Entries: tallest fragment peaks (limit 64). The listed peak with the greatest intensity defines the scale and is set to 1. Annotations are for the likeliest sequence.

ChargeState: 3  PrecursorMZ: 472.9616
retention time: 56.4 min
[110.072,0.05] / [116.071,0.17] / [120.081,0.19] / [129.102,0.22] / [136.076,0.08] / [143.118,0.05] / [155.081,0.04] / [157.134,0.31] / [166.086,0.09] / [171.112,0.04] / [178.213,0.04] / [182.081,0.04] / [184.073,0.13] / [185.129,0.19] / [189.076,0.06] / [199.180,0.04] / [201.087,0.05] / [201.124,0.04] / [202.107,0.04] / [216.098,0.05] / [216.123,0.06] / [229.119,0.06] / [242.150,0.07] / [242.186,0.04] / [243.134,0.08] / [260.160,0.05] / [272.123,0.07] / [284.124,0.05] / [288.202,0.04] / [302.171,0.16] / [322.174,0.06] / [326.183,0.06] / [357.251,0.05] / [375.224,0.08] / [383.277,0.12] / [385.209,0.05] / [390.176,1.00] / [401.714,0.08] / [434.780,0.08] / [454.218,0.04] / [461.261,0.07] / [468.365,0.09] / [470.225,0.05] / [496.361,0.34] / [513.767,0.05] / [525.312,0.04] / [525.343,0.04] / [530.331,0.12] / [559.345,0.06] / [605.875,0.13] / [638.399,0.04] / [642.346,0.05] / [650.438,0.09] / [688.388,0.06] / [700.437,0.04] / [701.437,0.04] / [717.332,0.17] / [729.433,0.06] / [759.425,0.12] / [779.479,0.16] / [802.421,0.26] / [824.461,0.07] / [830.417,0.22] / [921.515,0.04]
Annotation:
b4	496.361
b7	779.479
b11-18(2+)	605.875
b3	383.277
a4	468.365
b6	650.438
y8	824.461
y9(2+)	461.261
y3	326.183
imm. H	110.072
internal-PGE	284.124
y5	525.312
y2-18	171.112
y6	638.399
b5-18(2+)	288.202
y9	921.515
Likeliest peptide: RLLLPGELAKHAV
Reliability: 0.99
Matched intensity: 22%
Measured neutral mass: 1415.863 Da
Residues whose order the peaks leave open: R1-L3, A9-K10, H11-V13

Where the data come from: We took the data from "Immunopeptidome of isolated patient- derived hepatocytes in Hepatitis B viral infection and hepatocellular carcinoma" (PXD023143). Sample origin: Homo sapiens. Take into account that no protease digestion was applied to these peptides. These are HCD spectra acquired on Orbitrap Fusion Lumos.